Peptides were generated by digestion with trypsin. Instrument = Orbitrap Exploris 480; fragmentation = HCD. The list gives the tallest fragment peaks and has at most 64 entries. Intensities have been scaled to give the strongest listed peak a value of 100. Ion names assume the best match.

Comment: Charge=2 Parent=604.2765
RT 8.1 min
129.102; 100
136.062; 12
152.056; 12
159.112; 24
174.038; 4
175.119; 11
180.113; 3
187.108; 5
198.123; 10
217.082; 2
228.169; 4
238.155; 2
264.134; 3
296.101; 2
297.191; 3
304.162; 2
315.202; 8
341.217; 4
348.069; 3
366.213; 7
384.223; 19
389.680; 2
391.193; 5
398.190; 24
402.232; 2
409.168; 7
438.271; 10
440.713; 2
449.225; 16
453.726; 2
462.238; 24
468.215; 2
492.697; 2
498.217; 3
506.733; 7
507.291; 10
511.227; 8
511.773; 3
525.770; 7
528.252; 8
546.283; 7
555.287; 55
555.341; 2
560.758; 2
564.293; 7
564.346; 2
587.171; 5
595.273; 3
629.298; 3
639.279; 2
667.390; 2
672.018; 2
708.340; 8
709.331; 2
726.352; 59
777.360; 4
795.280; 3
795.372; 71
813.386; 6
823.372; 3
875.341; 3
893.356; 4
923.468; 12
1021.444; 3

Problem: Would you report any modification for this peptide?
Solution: Reportable modification: yes; phosphorylation on S4.

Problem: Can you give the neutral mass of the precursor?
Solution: 1206.538 Da, the result of (m/z minus 1.00728) times 2.

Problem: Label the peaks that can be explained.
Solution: 175.119 -> y(1) | 304.162 -> y(2) | 391.193 -> y(3) | 528.252 -> y(4) | 629.298 -> y(5) | 726.352 -> y(6) | 893.356 -> y(7) | 1021.444 -> y(8) | 511.227 -> y(8)²⁺ | 560.758 -> y(9)²⁺ | 187.108 -> b(2) | 315.202 -> b(3) | 708.340 -> y(6)-H2O | 709.331 -> y(6)-NH3 | 795.372 -> y(7)-H3PO4 | 875.341 -> y(7)-H2O | 398.190 -> y(7)-H3PO4²⁺ | 923.468 -> y(8)-H3PO4 | 462.238 -> y(8)-H3PO4²⁺ | 511.773 -> y(9)-H3PO4²⁺ | 297.191 -> b(3)-H2O | 384.223 -> b(4)-H3PO4 | 159.112 -> a(2) | 555.287 -> p-H3PO4²⁺ | 595.273 -> p-H2O²⁺ | 217.082 -> int. SE | 228.169 -> int. VK | 296.101 -> int. KS[Phospho]

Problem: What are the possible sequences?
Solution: SVKS[Phospho]PTHSER
Match probability: 0.99